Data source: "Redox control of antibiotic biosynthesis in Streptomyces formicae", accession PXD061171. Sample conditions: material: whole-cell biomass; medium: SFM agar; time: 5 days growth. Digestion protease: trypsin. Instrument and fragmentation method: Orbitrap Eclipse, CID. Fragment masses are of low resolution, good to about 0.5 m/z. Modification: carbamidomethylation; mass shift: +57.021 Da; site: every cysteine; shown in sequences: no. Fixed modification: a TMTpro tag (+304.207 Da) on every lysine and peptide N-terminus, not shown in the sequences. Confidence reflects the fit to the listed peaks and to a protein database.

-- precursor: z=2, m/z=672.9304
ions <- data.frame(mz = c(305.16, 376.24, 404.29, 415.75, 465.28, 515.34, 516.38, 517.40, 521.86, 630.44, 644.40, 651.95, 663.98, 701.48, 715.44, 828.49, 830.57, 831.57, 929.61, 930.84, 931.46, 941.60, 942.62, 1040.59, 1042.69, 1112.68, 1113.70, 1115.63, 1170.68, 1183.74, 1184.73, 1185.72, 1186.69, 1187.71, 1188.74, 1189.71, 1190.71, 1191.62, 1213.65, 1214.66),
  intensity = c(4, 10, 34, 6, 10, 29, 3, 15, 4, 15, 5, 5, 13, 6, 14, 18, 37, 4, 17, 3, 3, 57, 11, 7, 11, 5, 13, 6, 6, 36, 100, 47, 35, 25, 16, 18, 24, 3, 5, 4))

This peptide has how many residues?
It contains 10 residues.

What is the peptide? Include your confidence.
VLLAEVLAGR 99%

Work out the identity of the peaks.
- 376.24: a1
- 404.29: b1
- 515.34: y5
- 516.38: y5 iso1
- 517.40: b2
- 630.44: b3
- 644.40: y6
- 663.98: precursor-H2O 2+
- 701.48: b4
- 715.44: y7
- 828.49: y8
- 830.57: b5
- 831.57: b5 iso1
- 929.61: b6
- 941.60: y9
- 942.62: y9 iso1
- 1042.69: b7
- 1113.70: b8
- 1170.68: b9